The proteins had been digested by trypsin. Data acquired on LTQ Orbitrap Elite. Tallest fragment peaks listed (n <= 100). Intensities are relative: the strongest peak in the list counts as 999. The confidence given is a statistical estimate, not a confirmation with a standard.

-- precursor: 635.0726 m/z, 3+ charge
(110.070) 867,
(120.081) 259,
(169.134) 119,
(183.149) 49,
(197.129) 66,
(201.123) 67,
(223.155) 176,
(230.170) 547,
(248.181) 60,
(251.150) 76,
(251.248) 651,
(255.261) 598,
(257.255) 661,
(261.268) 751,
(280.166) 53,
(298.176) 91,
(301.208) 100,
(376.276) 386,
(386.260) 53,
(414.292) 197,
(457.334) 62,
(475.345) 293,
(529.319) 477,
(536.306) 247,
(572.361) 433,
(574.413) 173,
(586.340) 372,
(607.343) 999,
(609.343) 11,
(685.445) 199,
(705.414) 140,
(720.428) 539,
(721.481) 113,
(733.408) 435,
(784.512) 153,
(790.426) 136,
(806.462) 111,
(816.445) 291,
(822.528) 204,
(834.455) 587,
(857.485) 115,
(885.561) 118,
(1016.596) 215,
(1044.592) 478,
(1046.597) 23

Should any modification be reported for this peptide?
Yes, it has a TMT 6/10/11-plex tag on K2 and a TMT 6/10/11-plex tag on K13.

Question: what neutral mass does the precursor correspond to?
Taking the proton mass 1.00728 off the m/z and then multiplying by 3 gives 1902.196 Da.

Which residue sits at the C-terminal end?
It is lysine (K).

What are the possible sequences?
VK[+229.1629]DIVTPVTFVVK[+229.1629] - confident, 99%

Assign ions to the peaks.
* 376.276 = y1
* 475.345 = y2
* 574.413 = y3
* 721.481 = y4
* 822.528 = y5
* 457.334 = b2
* 572.361 = b3
* 685.445 = b4
* 784.512 = b5
* 885.561 = b6
* 120.081 = immonium F
* 230.170 = whole tag

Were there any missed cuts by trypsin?
Number missed: 1, directly after K2.

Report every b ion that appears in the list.
b2, b3, b4, b5 and b6.

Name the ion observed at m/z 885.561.
Peak at m/z 885.561, assigned b6: the first 6 residues (VKDIVT), charge 1+.

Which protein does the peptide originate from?
Integrin alpha 9 (MGAL_10B013679, A0A8B6HJY6), residues 579 to 591.